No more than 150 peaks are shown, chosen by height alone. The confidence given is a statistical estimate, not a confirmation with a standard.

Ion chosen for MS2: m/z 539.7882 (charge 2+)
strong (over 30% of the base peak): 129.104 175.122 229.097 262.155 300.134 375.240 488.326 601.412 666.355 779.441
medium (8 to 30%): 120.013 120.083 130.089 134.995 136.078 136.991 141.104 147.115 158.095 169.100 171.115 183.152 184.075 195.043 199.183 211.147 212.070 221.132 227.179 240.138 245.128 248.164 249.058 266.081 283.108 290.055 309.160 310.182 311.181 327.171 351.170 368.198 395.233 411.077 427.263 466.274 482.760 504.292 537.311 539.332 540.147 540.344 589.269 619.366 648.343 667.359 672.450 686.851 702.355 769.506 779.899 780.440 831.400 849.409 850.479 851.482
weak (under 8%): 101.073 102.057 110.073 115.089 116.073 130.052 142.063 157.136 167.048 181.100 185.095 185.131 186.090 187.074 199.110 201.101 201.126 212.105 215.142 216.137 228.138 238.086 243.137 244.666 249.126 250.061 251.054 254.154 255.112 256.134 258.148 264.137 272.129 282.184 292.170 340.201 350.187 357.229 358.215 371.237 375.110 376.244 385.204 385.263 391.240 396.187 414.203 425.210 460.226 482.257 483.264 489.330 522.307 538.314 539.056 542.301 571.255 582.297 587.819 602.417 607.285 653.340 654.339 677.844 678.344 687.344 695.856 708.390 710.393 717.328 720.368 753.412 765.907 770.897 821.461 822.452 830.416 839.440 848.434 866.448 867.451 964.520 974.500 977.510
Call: NNAIEAAFTK (prob. 99%)
Mods: none | Elemental formula: C47H75N13O16 | Mass error: +15.2 ppm | Bonds covered: 9 of 9 | Source protein: endopeptidase La (BTBSAS_30090, A0A1D2LHV6) | Taxon: Brochothrix thermosphacta | Order not fixed by the main ion series: none
Peak labels:
147.115: y1
248.164: y2
395.233: y3
466.274: y4
537.311: y5
666.355: y6
779.441: y7
850.479: y8
964.520: y9
482.760: y9^2
229.097: b2
300.134: b3
129.104: y1-H2O
130.089: y1-NH3
648.343: y6-H2O
212.070: b2-NH3
283.108: b3-NH3
201.101: a2
272.129: internal EAA
102.057: immonium E
120.083: immonium F
483.264: y9^2+i
538.314: y5+i
667.359: y6+i
780.440: y7+i
851.482: y8+i
Likely interfering peptide: EGYKELEKPTQSPALILSR [z=4] - y1 175.122, b2 187.074, y2 262.155, y3 375.240, y4 488.326, y5 601.412, b5 607.285, y6 672.450, b6 720.368, y7 769.506, b7 849.409, b8 977.510

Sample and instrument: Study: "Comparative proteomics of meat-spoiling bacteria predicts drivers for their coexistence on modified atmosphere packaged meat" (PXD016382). Experimental condition: material: bacterial cells; medium: meat simulation medium; time: exponential growth phase. The protease here was trypsin. Acquisition: HCD on Q Exactive HF-X.